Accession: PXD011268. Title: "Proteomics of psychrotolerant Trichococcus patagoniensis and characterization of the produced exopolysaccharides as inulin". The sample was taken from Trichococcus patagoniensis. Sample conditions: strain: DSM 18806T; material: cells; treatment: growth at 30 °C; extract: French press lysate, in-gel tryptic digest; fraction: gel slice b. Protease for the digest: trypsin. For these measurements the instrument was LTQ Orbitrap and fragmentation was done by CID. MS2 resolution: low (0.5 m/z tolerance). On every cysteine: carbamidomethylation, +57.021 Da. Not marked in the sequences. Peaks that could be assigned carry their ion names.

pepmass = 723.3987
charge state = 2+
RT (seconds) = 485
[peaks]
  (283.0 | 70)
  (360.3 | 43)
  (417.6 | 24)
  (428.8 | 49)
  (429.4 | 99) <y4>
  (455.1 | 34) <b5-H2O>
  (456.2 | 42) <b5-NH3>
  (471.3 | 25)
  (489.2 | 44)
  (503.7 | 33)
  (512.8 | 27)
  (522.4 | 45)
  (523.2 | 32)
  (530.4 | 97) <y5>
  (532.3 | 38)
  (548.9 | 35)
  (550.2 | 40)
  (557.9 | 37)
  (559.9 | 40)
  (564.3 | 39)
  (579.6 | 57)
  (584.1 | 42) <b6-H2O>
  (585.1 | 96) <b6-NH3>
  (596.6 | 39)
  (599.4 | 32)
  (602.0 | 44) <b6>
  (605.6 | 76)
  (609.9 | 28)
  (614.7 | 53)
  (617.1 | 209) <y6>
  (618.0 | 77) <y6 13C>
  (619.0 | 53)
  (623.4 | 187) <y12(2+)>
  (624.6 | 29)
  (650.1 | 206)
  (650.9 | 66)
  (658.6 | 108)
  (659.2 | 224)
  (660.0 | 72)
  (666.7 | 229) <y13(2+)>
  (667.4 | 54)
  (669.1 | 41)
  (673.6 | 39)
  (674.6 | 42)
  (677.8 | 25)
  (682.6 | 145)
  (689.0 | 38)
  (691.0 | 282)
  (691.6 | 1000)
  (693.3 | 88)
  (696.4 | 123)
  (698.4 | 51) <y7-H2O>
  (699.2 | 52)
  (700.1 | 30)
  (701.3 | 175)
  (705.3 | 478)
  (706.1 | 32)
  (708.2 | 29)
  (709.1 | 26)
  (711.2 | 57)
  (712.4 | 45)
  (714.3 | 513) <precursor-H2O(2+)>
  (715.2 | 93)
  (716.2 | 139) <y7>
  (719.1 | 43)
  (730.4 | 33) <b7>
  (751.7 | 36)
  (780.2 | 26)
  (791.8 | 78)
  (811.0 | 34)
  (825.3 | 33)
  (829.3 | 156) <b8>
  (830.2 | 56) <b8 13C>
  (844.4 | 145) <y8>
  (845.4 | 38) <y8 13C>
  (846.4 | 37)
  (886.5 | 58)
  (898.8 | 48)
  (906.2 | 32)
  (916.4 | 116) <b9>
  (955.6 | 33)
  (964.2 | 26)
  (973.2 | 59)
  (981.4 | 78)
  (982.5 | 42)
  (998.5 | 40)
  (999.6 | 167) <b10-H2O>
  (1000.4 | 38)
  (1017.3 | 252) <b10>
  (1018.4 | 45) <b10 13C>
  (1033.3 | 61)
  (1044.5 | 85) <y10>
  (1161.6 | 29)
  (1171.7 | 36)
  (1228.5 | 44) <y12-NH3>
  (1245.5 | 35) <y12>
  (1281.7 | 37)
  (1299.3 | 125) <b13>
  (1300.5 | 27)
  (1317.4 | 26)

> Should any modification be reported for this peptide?
No, none to report.

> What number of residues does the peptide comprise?
14 residues in total.

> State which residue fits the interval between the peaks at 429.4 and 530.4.
The spacing of 101.0 matches threonine (T), whose residue mass is 101.0.

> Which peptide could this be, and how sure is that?
ISSNAEKVSTPGKK 99%

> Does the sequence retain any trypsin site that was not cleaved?
Number missed: 2, directly after K7 and K13.